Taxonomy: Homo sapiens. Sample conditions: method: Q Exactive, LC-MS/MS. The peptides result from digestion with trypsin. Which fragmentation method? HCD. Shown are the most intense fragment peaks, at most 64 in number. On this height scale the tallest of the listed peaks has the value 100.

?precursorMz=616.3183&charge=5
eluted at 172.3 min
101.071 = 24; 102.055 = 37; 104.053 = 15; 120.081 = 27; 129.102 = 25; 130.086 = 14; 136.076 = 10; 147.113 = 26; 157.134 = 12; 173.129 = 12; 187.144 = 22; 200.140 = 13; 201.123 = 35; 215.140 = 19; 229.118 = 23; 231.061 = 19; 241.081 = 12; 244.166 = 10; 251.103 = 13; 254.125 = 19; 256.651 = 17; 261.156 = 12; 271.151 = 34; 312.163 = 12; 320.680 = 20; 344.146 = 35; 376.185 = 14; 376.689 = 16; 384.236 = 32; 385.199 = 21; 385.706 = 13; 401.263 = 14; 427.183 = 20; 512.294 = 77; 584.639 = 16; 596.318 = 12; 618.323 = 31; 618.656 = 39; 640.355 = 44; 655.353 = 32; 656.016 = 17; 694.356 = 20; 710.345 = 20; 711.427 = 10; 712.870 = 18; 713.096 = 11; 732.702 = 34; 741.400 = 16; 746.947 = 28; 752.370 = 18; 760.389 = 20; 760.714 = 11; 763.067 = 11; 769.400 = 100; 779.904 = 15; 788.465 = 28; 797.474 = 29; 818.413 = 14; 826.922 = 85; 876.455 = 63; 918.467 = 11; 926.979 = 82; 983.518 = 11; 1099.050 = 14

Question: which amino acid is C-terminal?
Lysine, i.e. K.

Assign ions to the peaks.
147.113: y1 +K; 655.353: y11++; 712.870: y12++ +D; 826.922: y14++ +DL; 876.455: y15++ +V; 584.639: y15+++; 926.979: y16++ +T; 618.323: y16+++; 983.518: y17++ +L; 656.016: y17+++; 694.356: y18+++ +D; 732.702: y19+++ +D; 271.151: b2 +NR; 384.236: b3 +L; 512.294: b4 +Q; 256.651: b4++; 640.355: b5 +Q; 320.680: b5++; 769.400: b6 +E; 385.199: b6++; 129.102: y1-H2O; 130.086: y1-NH3; 918.467: y16-NH3++; 254.125: b2-NH3; 312.163: b5-NH3++; 752.370: b6-NH3; 376.689: b6-NH3++; 818.413: b14-H2O++; 741.400: a6; 173.129: internal TV-CO; 187.144: internal LT-CO; 201.123: internal TV; 215.140: internal LT; 229.118: internal LD; 231.061: internal DD; 344.146: internal LDD; 101.071: Imm-Q; 102.055: Imm-E; 618.656: y16+++ isotope

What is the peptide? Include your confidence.
NRLQQELDDLTVDLDHQRQVASNLEK
Estimated confidence: very strong
Also possible: -

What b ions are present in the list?
b2, b3, b4, b5 and b6.

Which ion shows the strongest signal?
Peak at m/z 769.400, assigned b6: the first 6 residues (NRLQQE), charge 1+.